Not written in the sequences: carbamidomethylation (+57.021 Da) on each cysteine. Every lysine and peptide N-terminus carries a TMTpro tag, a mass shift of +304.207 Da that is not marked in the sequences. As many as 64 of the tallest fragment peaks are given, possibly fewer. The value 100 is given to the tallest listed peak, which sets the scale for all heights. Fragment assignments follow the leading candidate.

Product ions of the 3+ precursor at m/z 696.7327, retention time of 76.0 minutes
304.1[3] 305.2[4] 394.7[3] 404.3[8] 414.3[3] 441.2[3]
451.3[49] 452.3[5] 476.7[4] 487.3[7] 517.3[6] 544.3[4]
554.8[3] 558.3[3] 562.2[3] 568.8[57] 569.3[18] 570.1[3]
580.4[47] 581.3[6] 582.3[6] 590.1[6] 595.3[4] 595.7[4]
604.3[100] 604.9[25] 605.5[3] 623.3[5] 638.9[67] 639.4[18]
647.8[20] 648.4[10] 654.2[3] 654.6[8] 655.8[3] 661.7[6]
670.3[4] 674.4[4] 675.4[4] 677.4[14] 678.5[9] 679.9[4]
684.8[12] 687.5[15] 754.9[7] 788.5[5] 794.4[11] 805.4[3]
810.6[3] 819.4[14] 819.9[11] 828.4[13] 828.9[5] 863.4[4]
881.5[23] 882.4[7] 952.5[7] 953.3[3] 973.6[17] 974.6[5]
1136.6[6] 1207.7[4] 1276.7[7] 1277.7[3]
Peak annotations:
451.3	y1 +K
580.4	y2 +E
794.4	y4 +VD
881.5	y5 +S
952.5	y6 +A
476.7	y6++
558.3	y7++ +Y
404.3	b1 +V
517.3	b2 +I
687.5	b4 +GL
788.5	b5 +T
973.6	b7 +GQ
568.8	b8++ +Y
1207.7	b9 +A
604.3	b9++
647.8	b10++ +S
754.9	b12++ +VD
819.4	b13++ +E
677.4	y3-H2O
863.4	y5-H2O
1276.7	b10-H2O
638.9	b10-H2O++
452.3	y1 isotope
581.3	y2 isotope
882.4	y5 isotope
974.6	b7 isotope
Interpretation: VIGLTGQYASVDEK (0.99)
PTMs: only the fixed ones; Chemical formula: C81[13C]14H156N18[15N]4O29; Calculated monoisotopic mass: 2087.1760 Da; Share of listed intensity explained: 68%; Backbone bonds with an ion: 10 of 13; Residues whose order the peaks leave open: G3-L4, G6-Q7, V11-D12

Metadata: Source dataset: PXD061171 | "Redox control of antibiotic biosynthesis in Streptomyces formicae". Sample organism: Streptomyces formicae. Sample details: material: whole-cell biomass; medium: SFM agar; time: 5 days growth. Digestion: trypsin. For these measurements the instrument was Orbitrap Eclipse and fragmentation was done by CID. Fragments were measured at unit resolution, so match them within 0.5 m/z.